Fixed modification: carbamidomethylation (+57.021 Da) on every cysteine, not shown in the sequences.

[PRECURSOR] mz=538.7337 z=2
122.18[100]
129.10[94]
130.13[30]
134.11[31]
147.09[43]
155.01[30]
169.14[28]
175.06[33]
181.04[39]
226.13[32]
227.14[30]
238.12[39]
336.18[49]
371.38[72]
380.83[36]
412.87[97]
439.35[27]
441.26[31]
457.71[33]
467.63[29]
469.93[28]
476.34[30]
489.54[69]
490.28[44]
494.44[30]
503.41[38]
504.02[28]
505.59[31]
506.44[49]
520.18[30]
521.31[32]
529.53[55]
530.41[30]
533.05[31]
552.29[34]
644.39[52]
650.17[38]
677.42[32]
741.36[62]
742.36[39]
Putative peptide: GPT(+79.97)PPAM(+15.99)GPR (99%)
Modified residues: phosphorylation on T3 and oxidation on M7 | Elemental formula: C42H70N13O16PS | Intensity explained: 29% | Protein match: MAP7 domain-containing protein 1 (MAP7D1, Q3KQU3) | Taxon: Homo sapiens | Observed mass: 1075.453 Da
Fragment annotation:
b2	155.01
y1	175.06
b3-98	238.12
b3	336.18
y7(2+)	371.38
y4	476.34
p-98(2+)	489.54
p-18(2+)	529.53
y6	644.39
y7	741.36

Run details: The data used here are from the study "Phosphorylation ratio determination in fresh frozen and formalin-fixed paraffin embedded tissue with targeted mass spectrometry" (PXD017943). This one is from Homo sapiens. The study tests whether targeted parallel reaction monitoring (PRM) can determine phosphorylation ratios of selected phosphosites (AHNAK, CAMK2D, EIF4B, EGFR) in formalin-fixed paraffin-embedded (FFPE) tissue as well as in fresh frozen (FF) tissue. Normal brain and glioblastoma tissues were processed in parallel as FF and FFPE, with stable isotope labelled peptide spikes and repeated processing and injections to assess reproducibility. Recorded for this sample: material: formalin-fixed paraffin-embedded brain tissue; clinical group: normal brain. Instrument: Orbitrap Fusion Lumos. Low-resolution MS/MS; allow 0.5 m/z on fragment masses.